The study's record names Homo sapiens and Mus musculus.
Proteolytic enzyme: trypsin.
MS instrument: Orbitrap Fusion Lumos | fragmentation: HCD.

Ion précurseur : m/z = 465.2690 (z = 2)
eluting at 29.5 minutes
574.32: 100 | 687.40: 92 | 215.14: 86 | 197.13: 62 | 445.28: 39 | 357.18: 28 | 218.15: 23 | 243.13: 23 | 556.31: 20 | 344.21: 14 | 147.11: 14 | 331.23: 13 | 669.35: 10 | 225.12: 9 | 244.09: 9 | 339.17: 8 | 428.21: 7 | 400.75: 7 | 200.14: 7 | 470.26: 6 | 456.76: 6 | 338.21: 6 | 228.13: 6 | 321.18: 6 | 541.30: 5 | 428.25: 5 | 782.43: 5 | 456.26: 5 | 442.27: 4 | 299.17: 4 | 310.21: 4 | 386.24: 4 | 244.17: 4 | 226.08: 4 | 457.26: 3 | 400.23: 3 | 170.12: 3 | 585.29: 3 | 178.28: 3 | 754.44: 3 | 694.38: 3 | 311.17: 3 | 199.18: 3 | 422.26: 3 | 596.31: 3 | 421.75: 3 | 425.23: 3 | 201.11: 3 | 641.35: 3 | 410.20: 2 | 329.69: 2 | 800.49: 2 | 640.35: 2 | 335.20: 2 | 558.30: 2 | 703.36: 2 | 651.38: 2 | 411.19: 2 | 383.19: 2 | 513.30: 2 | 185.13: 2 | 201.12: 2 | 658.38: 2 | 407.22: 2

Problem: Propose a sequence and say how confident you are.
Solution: EIIENLAK
Conf.: firm
Competing matches: none

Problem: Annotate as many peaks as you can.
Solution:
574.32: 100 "y5" | 687.40: 92 "y6" | 215.14: 86 "a2" | 197.13: 62 "none" | 445.28: 39 "y4" | 357.18: 28 "int IEN" | 218.15: 23 "y2" | 243.13: 23 "b2" | 556.31: 20 "y5-H2O" | 344.21: 14 "y6^2" | 147.11: 14 "y1" | 331.23: 13 "y3" | 669.35: 10 "none" | 225.12: 9 "b2-H2O" | 244.09: 9 "int EN" | 339.17: 8 "int IEN-H2O" | 428.21: 7 "int ENLA" | 400.75: 7 "y7^2" | 200.14: 7 "y2-H2O" | 470.26: 6 "int IIEN" | 456.76: 6 "none" | 338.21: 6 "b3-H2O" | 228.13: 6 "int NL" | 321.18: 6 "none" | 541.30: 5 "none" | 428.25: 5 "y4-NH3" | 782.43: 5 "none" | 456.26: 5 "precursor-H2O^2" | 442.27: 4 "none" | 299.17: 4 "int NLA" | 310.21: 4 "none" | 386.24: 4 "none" | 244.17: 4 "none" | 226.08: 4 "int EN-H2O" | 457.26: 3 "none" | 400.23: 3 "none" | 170.12: 3 "none" | 585.29: 3 "none" | 178.28: 3 "none" | 754.44: 3 "none" | 694.38: 3 "b6-H2O" | 311.17: 3 "none" | 199.18: 3 "none" | 422.26: 3 "none" | 596.31: 3 "none" | 421.75: 3 "none" | 425.23: 3 "none" | 201.11: 3 "none" | 641.35: 3 "none" | 410.20: 2 "none" | 329.69: 2 "none" | 800.49: 2 "y7" | 640.35: 2 "none" | 335.20: 2 "y6-H2O^2" | 558.30: 2 "none" | 703.36: 2 "none" | 651.38: 2 "none" | 411.19: 2 "none" | 383.19: 2 "none" | 513.30: 2 "none" | 185.13: 2 "int LA" | 201.12: 2 "y2-NH3" | 658.38: 2 "none" | 407.22: 2 "none"

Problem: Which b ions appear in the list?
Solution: b2.

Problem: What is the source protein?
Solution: Terminal uridylyltransferase 4 (TUT4, Q5TAX3, Homo sapiens), residues 1029 to 1036; the same sequence is also encoded elsewhere (other genes: 3).